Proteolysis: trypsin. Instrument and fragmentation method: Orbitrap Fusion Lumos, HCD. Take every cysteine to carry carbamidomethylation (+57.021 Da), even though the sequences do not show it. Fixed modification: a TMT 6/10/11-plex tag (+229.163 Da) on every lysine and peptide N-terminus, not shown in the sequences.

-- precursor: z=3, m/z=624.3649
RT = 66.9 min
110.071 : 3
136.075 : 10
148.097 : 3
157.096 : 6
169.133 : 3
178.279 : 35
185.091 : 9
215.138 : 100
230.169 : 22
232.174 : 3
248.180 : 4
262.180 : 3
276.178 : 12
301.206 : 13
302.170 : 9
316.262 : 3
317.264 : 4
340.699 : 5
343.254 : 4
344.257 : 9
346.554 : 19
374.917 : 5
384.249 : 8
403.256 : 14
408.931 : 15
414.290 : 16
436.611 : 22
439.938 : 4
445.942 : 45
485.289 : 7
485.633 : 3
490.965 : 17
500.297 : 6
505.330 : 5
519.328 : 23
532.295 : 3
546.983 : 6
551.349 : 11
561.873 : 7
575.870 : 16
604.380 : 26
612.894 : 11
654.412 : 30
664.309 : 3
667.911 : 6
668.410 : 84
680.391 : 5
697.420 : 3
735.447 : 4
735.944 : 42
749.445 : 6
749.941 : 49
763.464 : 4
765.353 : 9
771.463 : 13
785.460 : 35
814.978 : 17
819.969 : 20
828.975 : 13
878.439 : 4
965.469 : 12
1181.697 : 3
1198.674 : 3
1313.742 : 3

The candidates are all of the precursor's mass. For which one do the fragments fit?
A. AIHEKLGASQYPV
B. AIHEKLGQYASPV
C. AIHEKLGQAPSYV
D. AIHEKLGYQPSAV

B, AIHEKLGQYASPV.

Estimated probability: 99%
Peak annotations: {"imm. H": 110.071, "imm. Y": 136.075, "SP-CO internal": 157.096, "SP internal": 185.091, "y2": 215.138, "cleaved tag": 230.169, "b3^2": 276.178, "b1": 301.206, "y3": 302.170, "b4^2": 340.699, "b2": 414.290, "b5^2": 519.328, "b3": 551.349, "b6^2": 575.870, "b7^2": 604.380, "b8^2": 668.410, "b4": 680.391, "b9^2": 749.941, "b10^2": 785.460, "b11-H2O^2": 819.969, "b11^2": 828.975}